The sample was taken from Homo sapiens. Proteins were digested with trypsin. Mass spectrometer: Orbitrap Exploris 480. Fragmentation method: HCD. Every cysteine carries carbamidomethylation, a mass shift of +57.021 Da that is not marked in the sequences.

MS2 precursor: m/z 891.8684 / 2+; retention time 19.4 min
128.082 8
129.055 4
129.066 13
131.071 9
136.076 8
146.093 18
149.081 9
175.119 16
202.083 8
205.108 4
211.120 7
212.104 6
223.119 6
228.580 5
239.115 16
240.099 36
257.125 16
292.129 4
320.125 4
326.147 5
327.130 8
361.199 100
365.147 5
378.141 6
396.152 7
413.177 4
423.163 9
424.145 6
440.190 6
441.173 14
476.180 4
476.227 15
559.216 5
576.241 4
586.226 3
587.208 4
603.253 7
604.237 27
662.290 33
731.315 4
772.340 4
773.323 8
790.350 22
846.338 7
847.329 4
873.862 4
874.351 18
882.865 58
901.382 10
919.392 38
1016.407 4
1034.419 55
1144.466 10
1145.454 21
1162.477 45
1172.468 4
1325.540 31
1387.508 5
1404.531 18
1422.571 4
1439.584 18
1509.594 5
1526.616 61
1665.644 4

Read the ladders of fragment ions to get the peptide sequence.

Precursor record: m/z 891.8684 | charge 2+ | neutral mass 1781.722 Da.

y ions in order from the C-terminus, measured from water plus a proton (19.018):
y1 175.119: +156.101 = R
y2 361.199: +186.080 = W
y3 476.227: +115.028 = D
y? 662.290: +186.063 = a gap that fits W, or A + D, or E + G (order open)
y? 790.350: +128.060 = Q
y? 919.392: +129.042 = E
y? 1034.419: +115.027 = D
y? 1162.477: +128.058 = Q
y? 1325.540: +163.063 = Y
y? 1439.584: +114.044 = N
y? 1526.616: +87.032 = S
Difference between MH+ and the last y ion: 256.11 = maybe Q + Q

These singly charged ions give only part of the sequence: <gap 256.11>SNYQDEQ<gap 186.063>DWR.

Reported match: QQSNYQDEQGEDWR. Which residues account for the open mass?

Gap 256.11 -> QQ (256.117)
Gap 186.063 -> GE (186.064)
Peptide mass: 1781.724 Da (calculated).

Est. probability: 0.99
Peaks accounted for:
mz,ion
136.076,imm Y
175.119,y(1)
202.083,int. SN
239.115,b(2)-H2O
240.099,b(2)-NH3
257.125,b(2)
292.129,int. YQ
326.147,b(3)-H2O
327.130,b(3)-NH3
361.199,y(2)
365.147,int. SNY
440.190,b(4)-H2O
441.173,b(4)-NH3
476.227,y(3)
603.253,b(5)-H2O
604.237,b(5)-NH3
662.290,y(5)
731.315,b(6)-H2O
772.340,y(6)-H2O
773.323,y(6)-NH3
790.350,y(6)
846.338,b(7)-H2O
847.329,b(7)-NH3
882.865,precursor-H2O^2+
901.382,y(7)-H2O
919.392,y(7)
1016.407,y(8)-H2O
1034.419,y(8)
1144.466,y(9)-H2O
1145.454,y(9)-NH3
1162.477,y(9)
1325.540,y(10)
1404.531,b(12)-H2O
1439.584,y(11)
1509.594,y(12)-NH3
1526.616,y(12)